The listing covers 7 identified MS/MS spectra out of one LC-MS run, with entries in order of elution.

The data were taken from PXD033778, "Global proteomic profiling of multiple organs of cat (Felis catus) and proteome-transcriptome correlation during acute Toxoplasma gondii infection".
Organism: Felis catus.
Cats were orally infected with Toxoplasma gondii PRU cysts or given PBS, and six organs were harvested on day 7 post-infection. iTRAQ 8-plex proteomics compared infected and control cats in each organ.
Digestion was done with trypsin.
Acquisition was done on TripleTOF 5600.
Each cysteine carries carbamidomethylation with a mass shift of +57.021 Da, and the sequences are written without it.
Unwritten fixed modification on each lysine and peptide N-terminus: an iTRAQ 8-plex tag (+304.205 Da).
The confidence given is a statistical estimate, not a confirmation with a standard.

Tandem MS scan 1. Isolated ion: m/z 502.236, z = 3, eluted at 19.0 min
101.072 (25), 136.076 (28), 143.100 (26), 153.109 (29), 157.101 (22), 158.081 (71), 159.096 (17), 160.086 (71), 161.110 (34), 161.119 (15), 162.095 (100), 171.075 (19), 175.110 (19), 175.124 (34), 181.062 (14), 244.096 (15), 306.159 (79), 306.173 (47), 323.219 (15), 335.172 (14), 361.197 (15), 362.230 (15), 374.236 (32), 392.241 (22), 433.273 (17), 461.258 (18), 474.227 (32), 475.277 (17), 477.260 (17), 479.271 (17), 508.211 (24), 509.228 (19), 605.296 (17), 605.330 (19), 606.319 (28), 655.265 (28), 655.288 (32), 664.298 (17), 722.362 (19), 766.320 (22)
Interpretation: SSQDQFSDMR
Assignment confidence: 0.99
Also possible: none in contention
Modifications: only the fixed ones | Chemical formula: C54[13C]7H97N18[15N]O23S | Explained intensity: 23% | Protein match: LIM domain 7 (LMO7, A0ABI7W017) | Measured neutral mass: 1503.686 Da | Order not shown by the fragments: Q3-D4, S7-D8, M9-R10
Peaks accounted for:
101.072 25 imm Q
136.076 28 ?
143.100 26 ?
153.109 29 ?
157.101 22 ?
158.081 71 ?
159.096 17 ?
160.086 71 ?
161.110 34 ?
161.119 15 ?
162.095 100 ?
171.075 19 ?
175.110 19 ?
175.124 34 ?
181.062 14 ?
244.096 15 ?
306.159 79 y2
306.173 47 ?
323.219 15 ?
335.172 14 ?
361.197 15 ?
362.230 15 ?
374.236 32 ?
392.241 22 b1
433.273 17 ?
461.258 18 b2-H2O
474.227 32 ?
475.277 17 ?
477.260 17 ?
479.271 17 b2
508.211 24 y4
509.228 19 ?
605.296 17 ?
605.330 19 ?
606.319 28 ?
655.265 28 ?
655.288 32 y5
664.298 17 ?
722.362 19 b4
766.320 22 y6-NH3

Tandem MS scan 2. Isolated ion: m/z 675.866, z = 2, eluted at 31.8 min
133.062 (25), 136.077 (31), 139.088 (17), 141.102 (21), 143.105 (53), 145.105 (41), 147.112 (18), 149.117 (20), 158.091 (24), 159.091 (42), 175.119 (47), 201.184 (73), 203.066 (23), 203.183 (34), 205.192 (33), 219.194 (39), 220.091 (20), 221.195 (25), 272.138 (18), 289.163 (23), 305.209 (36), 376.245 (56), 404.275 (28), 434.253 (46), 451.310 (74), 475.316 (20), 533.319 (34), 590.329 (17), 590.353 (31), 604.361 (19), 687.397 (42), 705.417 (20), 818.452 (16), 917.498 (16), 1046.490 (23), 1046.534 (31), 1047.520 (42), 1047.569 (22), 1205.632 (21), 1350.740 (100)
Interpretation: EEALALMNR
Assignment confidence: 0.85
Also possible: EVATWRER (0.10)
Another sequence also explains some of the peaks.
Modifications: only the fixed ones | Chemical formula: C50[13C]7H99N16[15N]O18S | Explained intensity: 22% | Protein match: Pantetheinase (VNN1, A0ABI7XA64) | Measured neutral mass: 1349.717 Da | Order not shown by the fragments: E2-A5, L6-M7
Peaks accounted for under the best match:
133.062 25 ?
136.077 31 ?
139.088 17 ?
141.102 21 ?
143.105 53 ?
145.105 41 ?
147.112 18 ?
149.117 20 ?
158.091 24 y1-NH3
159.091 42 ?
175.119 47 y1
201.184 73 ?
203.066 23 ?
203.183 34 ?
205.192 33 ?
219.194 39 ?
220.091 20 ?
221.195 25 ?
272.138 18 y2-NH3
289.163 23 y2
305.209 36 ?
376.245 56 ?
404.275 28 ?
434.253 46 b1
451.310 74 ?
475.316 20 ?
533.319 34 ?
590.329 17 ?
590.353 31 ?
604.361 19 ?
687.397 42 ?
705.417 20 ?
818.452 16 b5
917.498 16 y8
1046.490 23 ?
1046.534 31 ?
1047.520 42 ?
1047.569 22 ?
1205.632 21 ?
1350.740 100 precursor

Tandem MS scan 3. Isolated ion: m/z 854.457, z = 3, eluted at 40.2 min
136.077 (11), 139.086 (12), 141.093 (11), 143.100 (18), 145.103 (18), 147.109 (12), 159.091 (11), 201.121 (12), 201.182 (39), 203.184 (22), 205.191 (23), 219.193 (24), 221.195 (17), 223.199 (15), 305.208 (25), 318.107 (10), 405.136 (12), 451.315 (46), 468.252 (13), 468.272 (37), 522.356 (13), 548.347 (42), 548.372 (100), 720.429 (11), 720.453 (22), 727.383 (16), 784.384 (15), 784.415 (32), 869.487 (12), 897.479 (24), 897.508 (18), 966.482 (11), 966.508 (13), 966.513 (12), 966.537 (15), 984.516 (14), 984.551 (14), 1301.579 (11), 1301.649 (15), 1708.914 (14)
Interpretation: TGTYGISMADVDLNVTAPK
Assignment confidence: 0.90
Also possible: none in contention
Modifications: only the fixed ones | Chemical formula: C98[13C]14H185N27[15N]2O36S | Explained intensity: 35% | Protein match: AHNAK nucleoprotein (AHNAK, A0ABI8ARF9) | Measured neutral mass: 2560.349 Da | Order not shown by the fragments: T1-Y4, M8-D10, V11-V15, T16-A17
Peaks accounted for:
136.077 11 imm Y
139.086 12 ?
141.093 11 ?
143.100 18 ?
145.103 18 ?
147.109 12 ?
159.091 11 ?
201.121 12 ?
201.182 39 ?
203.184 22 ?
205.191 23 ?
219.193 24 ?
221.195 17 ?
223.199 15 ?
305.208 25 ?
318.107 10 ?
405.136 12 ?
451.315 46 y1
468.252 13 ?
468.272 37 ?
522.356 13 ?
548.347 42 ?
548.372 100 y2
720.429 11 ?
720.453 22 y4
727.383 16 b4
784.384 15 ?
784.415 32 b5
869.487 12 ?
897.479 24 ?
897.508 18 b6
966.482 11 ?
966.508 13 ?
966.513 12 b7-H2O
966.537 15 ?
984.516 14 b7
984.551 14 ?
1301.579 11 ?
1301.649 15 b10
1708.914 14 ?

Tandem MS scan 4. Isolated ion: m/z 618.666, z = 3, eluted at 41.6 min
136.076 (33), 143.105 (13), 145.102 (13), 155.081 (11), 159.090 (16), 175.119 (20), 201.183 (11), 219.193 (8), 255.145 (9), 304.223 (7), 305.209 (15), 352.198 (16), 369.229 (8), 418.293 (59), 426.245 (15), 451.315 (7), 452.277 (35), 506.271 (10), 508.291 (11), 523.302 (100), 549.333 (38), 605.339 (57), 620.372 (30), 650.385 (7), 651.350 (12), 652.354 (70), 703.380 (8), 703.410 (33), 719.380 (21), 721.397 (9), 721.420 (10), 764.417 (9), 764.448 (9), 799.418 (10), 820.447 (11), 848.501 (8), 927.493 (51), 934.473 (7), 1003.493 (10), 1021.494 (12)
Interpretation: FAEFQYLQPGPPR
Assignment confidence: 0.99
Also possible: none in contention
Modifications: only the fixed ones | Chemical formula: C81[13C]7H128N21[15N]O22 | Explained intensity: 49% | Protein match: DBC1/CARP1 catalytically inactive NUDIX hydrolase domain-containing protein (CCAR2, A0ABI8A8M2) | Measured neutral mass: 1852.976 Da | Order not shown by the fragments: A2-E3
Peaks accounted for:
136.076 33 imm Y
143.105 13 ?
145.102 13 ?
155.081 11 int. PG
159.090 16 ?
175.119 20 y1
201.183 11 ?
219.193 8 ?
255.145 9 y2-NH3
304.223 7 ?
305.209 15 ?
352.198 16 y3-NH3
369.229 8 y3
418.293 59 ?
426.245 15 y4
451.315 7 ?
452.277 35 b1
506.271 10 y5-NH3
508.291 11 ?
523.302 100 y5
549.333 38 ?
605.339 57 ?
620.372 30 ?
650.385 7 ?
651.350 12 y6
652.354 70 b3
703.380 8 ?
703.410 33 ?
719.380 21 ?
721.397 9 ?
721.420 10 ?
764.417 9 ?
764.448 9 y7
799.418 10 b4
820.447 11 ?
848.501 8 ?
927.493 51 b5
934.473 7 ?
1003.493 10 ?
1021.494 12 ?

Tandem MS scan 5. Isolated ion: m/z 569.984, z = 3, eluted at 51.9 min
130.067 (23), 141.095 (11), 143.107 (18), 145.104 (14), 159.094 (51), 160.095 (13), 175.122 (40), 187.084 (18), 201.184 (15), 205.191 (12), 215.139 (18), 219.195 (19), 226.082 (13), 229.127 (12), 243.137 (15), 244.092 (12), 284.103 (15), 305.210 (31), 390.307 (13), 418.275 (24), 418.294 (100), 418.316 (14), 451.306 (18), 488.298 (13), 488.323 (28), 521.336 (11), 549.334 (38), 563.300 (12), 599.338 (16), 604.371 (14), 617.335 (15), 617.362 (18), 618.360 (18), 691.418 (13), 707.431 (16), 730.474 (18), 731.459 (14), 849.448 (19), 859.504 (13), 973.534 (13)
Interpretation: IMWNELETLVR
Assignment confidence: 0.99
Also possible: none in contention
Modifications: only the fixed ones | Chemical formula: C70[13C]7H126N19[15N]O21S | Explained intensity: 50% | Protein match: Integrator complex subunit 13 (INTS13, A0ABI7ZCY2) | Measured neutral mass: 1706.930 Da | Order not shown by the fragments: E5-L6, T8-V10
Peaks accounted for:
130.067 23 ?
141.095 11 ?
143.107 18 ?
145.104 14 ?
159.094 51 imm W
160.095 13 ?
175.122 40 y1
187.084 18 ?
201.184 15 ?
205.191 12 ?
215.139 18 int. TL
219.195 19 ?
226.082 13 int. NE-H2O
229.127 12 ?
243.137 15 ?
244.092 12 int. NE
284.103 15 ?
305.210 31 ?
390.307 13 a1
418.275 24 ?
418.294 100 b1
418.316 14 ?
451.306 18 ?
488.298 13 ?
488.323 28 y4
521.336 11 a2
549.334 38 b2
563.300 12 ?
599.338 16 ?
604.371 14 ?
617.335 15 ?
617.362 18 y5
618.360 18 ?
691.418 13 ?
707.431 16 a3
730.474 18 ?
731.459 14 ?
849.448 19 b4
859.504 13 y7
973.534 13 y8

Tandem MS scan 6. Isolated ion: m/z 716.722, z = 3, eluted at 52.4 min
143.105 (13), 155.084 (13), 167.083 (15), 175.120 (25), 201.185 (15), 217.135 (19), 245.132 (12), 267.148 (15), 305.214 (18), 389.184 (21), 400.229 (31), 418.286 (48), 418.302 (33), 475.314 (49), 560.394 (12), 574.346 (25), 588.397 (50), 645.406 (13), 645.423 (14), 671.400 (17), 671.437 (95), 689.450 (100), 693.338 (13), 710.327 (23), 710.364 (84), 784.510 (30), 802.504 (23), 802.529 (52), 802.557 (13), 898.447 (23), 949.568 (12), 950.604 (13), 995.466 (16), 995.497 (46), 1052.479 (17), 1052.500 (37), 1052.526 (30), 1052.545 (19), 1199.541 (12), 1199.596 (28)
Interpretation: LGLTIFFGPSTPYQFR
Assignment confidence: 0.99
Also possible: none in contention
Modifications: only the fixed ones | Chemical formula: C97[13C]7H154N23[15N]O25 | Explained intensity: 62% | Protein match: Dimethylaniline monooxygenase [N-oxide-forming] (FMO1, A0ABI7WAA9) | Measured neutral mass: 2147.144 Da | Order not shown by the fragments: S10-T11, P12-F15
Peaks accounted for:
143.105 13 ?
155.084 13 int. GP
167.083 15 ?
175.120 25 y1
201.185 15 ?
217.135 19 ?
245.132 12 ?
267.148 15 ?
305.214 18 tag ion
389.184 21 int. PYQ
400.229 31 ?
418.286 48 ?
418.302 33 b1
475.314 49 b2
560.394 12 ?
574.346 25 ?
588.397 50 b3
645.406 13 ?
645.423 14 ?
671.400 17 ?
671.437 95 b4-H2O
689.450 100 b4
693.338 13 y5-NH3
710.327 23 ?
710.364 84 y5
784.510 30 b5-H2O
802.504 23 ?
802.529 52 b5
802.557 13 ?
898.447 23 y7
949.568 12 ?
950.604 13 ?
995.466 16 ?
995.497 46 y8
1052.479 17 ?
1052.500 37 ?
1052.526 30 y9
1052.545 19 ?
1199.541 12 ?
1199.596 28 y10

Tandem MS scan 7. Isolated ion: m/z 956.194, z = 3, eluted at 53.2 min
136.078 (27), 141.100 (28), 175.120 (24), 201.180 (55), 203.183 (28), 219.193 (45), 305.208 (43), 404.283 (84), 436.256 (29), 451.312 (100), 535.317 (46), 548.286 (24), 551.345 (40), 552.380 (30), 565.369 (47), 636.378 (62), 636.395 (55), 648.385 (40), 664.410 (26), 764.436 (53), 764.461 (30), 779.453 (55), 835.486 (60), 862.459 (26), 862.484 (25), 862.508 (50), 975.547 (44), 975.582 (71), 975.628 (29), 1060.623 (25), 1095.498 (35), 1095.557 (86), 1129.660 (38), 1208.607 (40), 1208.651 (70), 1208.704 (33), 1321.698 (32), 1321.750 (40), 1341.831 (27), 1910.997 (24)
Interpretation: MVLVDLPGVINTVTSGMAPDTK
Assignment confidence: 0.90
Also possible: none in contention
Modifications: only the fixed ones | Chemical formula: C112[13C]14H216N30[15N]2O38S2 | Explained intensity: 27% | Protein match: Dynamin-like GTPase OPA1, mitochondrial (OPA1, A0ABI7ZJL2) | Measured neutral mass: 2865.560 Da | Order not shown by the fragments: L3-D5, P7-G8, V9-I10, N11-M17, P19-T21
Peaks accounted for:
136.078 27 ?
141.100 28 ?
175.120 24 ?
201.180 55 ?
203.183 28 ?
219.193 45 ?
305.208 43 ?
404.283 84 ?
436.256 29 b1
451.312 100 y1
535.317 46 b2
548.286 24 ?
551.345 40 ?
552.380 30 ?
565.369 47 ?
636.378 62 ?
636.395 55 ?
648.385 40 ?
664.410 26 ?
764.436 53 y4
764.461 30 ?
779.453 55 ?
835.486 60 y5
862.459 26 ?
862.484 25 ?
862.508 50 b5
975.547 44 ?
975.582 71 b6
975.628 29 ?
1060.623 25 ?
1095.498 35 ?
1095.557 86 ?
1129.660 38 b8
1208.607 40 ?
1208.651 70 ?
1208.704 33 ?
1321.698 32 ?
1321.750 40 ?
1341.831 27 b10
1910.997 24 ?